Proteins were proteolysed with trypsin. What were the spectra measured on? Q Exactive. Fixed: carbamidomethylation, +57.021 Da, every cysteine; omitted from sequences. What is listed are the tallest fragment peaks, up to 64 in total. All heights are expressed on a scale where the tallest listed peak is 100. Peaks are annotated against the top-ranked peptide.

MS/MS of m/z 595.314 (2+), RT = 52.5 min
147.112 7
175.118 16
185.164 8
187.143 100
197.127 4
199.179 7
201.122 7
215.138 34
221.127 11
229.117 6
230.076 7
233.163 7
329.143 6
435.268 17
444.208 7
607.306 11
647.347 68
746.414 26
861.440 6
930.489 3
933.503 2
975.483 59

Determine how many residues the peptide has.
Length: 10 residues.

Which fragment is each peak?
175.118 (y1 +R), 435.268 (y3 +FI), 647.347 (y5 +PD), 746.414 (y6 +V), 861.440 (y7 +D), 975.483 (y8 +N), 215.138 (b2 +TI), 444.208 (b4 +ND), 197.127 (b2-18), 187.143 (a2), 230.076 (internal-ND), 329.143 (internal-NDV)

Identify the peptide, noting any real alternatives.
TINDVPDFIR (prob. 0.99)

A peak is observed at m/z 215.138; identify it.
The signal at m/z 215.138 corresponds to b2, namely the first 2 residues (TI), charge 1+.

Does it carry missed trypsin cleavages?
Zero missed sites.

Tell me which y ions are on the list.
y1, y3, y5, y6, y7 and y8.